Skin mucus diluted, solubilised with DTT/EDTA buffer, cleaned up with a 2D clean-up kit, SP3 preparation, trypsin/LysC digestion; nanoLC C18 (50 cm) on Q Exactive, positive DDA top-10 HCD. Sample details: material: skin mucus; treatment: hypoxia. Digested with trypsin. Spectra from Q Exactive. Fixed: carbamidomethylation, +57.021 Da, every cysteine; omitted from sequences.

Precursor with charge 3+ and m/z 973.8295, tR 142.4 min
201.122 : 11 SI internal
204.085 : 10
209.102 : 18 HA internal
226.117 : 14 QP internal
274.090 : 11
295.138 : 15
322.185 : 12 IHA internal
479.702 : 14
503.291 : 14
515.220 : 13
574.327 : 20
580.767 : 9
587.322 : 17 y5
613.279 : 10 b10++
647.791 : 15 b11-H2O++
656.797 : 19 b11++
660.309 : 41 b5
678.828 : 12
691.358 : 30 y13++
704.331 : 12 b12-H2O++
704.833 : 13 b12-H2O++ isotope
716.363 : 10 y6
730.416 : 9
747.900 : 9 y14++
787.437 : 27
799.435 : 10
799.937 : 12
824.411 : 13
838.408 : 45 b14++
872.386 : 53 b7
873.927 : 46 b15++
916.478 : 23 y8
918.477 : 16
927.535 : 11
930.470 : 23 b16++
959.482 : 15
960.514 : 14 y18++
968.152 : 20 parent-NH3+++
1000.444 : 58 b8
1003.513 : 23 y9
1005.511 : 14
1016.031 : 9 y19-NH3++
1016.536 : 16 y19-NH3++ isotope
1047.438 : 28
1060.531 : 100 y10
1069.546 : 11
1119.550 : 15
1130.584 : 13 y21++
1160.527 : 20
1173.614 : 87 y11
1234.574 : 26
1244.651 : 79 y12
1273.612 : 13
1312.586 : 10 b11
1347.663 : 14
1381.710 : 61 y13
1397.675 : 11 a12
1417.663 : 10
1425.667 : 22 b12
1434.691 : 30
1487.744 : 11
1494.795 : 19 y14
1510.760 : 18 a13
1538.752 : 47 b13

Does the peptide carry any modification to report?
No.

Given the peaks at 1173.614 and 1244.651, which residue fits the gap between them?
They sit 71.037 apart, and that matches alanine (A) (residue mass 71.037).

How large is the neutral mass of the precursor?
It comes to 2918.467 Da, via (m/z − 1.00728) × 3.

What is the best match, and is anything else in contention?
#1 TCRLEPDQPQSIIHALGSSLEANLNR [99%]